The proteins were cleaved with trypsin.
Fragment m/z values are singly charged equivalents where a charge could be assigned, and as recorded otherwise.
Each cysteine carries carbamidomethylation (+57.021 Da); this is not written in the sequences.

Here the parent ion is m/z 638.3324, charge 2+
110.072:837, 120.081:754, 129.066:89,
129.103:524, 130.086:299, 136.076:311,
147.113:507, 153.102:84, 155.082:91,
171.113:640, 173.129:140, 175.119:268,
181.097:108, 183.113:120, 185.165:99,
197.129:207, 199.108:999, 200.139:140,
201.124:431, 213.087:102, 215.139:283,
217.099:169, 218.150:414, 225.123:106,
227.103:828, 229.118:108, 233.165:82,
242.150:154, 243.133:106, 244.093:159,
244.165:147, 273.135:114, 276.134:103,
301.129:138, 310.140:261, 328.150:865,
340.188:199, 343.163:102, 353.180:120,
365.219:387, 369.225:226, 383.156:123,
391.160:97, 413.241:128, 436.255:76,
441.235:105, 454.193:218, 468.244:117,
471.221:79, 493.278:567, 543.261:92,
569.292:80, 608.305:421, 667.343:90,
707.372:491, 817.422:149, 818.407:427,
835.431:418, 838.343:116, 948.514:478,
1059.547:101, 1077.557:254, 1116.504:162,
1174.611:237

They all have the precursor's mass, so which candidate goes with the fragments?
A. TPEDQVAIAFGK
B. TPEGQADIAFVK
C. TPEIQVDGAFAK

Answer: C
Matched b and y ions by option: 6 for A, 6 for B and 15 for C.

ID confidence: 0.99
Assigned peaks: imm(F) (120.081) | GA internal (129.066) | y_1-H2O (129.103) | y_1-NH3 (130.086) | y_1 (147.113) | a_2 (171.113) | b_2-H2O (181.097) | b_2 (199.108) | y_2-H2O (200.139) | y_2-NH3 (201.124) | EI-CO internal (215.139) | y_2 (218.150) | EI-H2O internal (225.123) | PE internal (227.103) | IQ internal (242.150) | EI internal (243.133) | DGA internal (244.093) | GAF internal (276.134) | b_3-H2O (310.140) | b_3 (328.150) | PEI internal (340.188) | QVD internal (343.163) | y_3 (365.219) | DGAF internal (391.160) | a_4 (413.241) | y_4 (436.255) | b_4 (441.235) | PEIQ internal (468.244) | y_5 (493.278) | b_5 (569.292) | y_6 (608.305) | y_7 (707.372) | y_8-H2O (817.422) | y_8-NH3 (818.407) | y_8 (835.431) | y_9 (948.514) | y_10-H2O (1059.547) | y_10 (1077.557) | y_11 (1174.611)